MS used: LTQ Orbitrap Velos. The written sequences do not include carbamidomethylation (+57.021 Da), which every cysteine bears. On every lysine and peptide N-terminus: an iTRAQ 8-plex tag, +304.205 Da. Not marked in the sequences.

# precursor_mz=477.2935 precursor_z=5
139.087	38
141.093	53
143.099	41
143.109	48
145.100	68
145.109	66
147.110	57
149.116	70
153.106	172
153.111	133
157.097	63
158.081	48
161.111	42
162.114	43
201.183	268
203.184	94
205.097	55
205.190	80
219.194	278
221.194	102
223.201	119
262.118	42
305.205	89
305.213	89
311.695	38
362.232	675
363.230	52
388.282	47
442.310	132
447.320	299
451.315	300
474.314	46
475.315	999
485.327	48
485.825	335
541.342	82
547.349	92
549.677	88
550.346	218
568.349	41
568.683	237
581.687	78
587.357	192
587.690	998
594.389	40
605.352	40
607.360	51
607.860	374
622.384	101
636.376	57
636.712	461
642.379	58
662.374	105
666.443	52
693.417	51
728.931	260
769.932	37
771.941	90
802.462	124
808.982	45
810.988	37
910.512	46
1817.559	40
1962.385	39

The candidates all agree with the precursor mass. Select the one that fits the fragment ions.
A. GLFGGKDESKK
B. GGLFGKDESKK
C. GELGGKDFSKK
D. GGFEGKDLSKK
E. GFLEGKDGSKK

Answer: A
Matched b and y fragment ions: 13 for A, 9 for B, 4 for C, 4 for D and 6 for E.

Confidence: 0.99
Peak identities:
ion	m/z
int(FG)	205.097
int(FGG)	262.118
tag ion	305.213
b1	362.232
b1 isotope	363.230
y2^2+	442.310
a2	447.320
y1	451.315
b2	475.315
y3^2+	485.825
y4-H2O^2+	541.342
int(GGK)	547.349
y6^3+	549.677
y4^2+	550.346
y7^3+	568.683
y8^3+	587.690
a3	594.389
int(GKD)	605.352
y5^2+	607.860
b3	622.384
y9^3+	636.712
b7^2+	642.379
int(GGKD)	662.374